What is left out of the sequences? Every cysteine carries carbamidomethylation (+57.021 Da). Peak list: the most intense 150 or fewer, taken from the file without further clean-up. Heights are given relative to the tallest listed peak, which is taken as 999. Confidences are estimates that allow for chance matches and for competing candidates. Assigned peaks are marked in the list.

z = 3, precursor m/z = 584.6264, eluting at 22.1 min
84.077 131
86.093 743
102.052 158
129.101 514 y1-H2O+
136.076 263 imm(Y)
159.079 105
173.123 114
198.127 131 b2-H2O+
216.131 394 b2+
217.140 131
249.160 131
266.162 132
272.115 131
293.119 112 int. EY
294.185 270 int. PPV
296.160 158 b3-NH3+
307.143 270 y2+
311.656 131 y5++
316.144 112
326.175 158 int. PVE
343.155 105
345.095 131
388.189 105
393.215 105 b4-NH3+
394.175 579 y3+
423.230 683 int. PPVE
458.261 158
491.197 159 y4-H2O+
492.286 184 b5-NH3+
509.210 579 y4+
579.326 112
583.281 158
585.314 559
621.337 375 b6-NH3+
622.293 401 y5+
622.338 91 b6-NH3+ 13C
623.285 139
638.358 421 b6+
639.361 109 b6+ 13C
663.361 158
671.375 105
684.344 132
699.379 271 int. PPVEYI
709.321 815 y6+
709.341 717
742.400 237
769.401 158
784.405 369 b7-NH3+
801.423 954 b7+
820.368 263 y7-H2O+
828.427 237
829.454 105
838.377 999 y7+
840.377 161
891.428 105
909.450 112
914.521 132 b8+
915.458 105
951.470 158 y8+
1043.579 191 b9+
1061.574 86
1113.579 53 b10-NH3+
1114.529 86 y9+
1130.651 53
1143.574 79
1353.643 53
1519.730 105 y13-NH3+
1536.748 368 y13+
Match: SKPPVEYIESLDSCK, near certain
Theoretical neutral mass: 1750.8448 Da | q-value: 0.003 | Protein match: Protein disulfide-isomerase (P4HB_1, A0A922IJB4) | Order not fixed by the main ion series: S1-K2, P3-E6, C14-K15

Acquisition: The specimen is from Schistosoma haematobium. Sample conditions: run type: fraction series; strain: Egyptian strain; extract: OFFGEL fraction, trypsin digest; fraction: 5. Digest: trypsin. The measurements were made on TripleTOF 5600.